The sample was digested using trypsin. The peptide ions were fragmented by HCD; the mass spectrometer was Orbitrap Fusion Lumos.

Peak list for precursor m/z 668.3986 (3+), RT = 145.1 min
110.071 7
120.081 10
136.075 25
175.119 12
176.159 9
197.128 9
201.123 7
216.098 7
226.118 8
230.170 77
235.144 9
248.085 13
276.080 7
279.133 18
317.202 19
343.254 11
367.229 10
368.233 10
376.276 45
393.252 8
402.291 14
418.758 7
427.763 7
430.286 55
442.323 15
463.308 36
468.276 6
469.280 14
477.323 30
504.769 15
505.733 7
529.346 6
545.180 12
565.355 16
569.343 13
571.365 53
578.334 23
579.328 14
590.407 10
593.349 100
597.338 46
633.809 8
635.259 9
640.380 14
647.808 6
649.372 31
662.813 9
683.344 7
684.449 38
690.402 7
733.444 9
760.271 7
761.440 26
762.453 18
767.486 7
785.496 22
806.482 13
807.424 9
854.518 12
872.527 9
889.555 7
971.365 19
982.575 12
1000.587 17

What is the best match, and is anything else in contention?
(tmt)-IVELTSQLQLADSK(tmt) 99%

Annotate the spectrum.
230.17 [cleaved tag] | 571.37 [b3] | 376.28 [y1] | 684.45 [b4] | 463.31 [y2] | 649.37 [y4] | 578.33 [y3] | 785.50 [b5] | 762.45 [y5] | 1000.59 [b7] | 442.32 [b2] | 854.52 [b6-H2O] | 982.58 [b7-H2O] | 343.25 [b1] | 872.53 [b6] | 767.49 [b5-H2O]